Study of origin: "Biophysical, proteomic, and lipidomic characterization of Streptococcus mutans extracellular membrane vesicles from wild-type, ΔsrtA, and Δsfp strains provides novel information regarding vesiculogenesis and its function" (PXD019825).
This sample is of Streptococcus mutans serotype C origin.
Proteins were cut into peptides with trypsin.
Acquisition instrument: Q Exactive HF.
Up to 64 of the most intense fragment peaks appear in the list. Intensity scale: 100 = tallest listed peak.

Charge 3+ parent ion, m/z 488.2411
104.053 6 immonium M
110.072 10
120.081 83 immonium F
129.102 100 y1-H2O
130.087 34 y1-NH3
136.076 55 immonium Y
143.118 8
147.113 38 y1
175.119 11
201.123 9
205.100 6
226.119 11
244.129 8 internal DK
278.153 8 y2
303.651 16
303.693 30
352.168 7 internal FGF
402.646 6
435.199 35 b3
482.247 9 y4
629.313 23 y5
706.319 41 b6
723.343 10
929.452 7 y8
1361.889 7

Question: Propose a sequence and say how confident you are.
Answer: RYDVGDKFGFMK (99%)

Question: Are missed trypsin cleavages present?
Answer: 2 in total, after R1 and K7.

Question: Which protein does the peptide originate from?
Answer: UTP--glucose-1-phosphate uridylyltransferase (gluA, O66123), residues 258 to 269.

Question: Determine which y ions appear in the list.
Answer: y1, y2, y4, y5 and y8.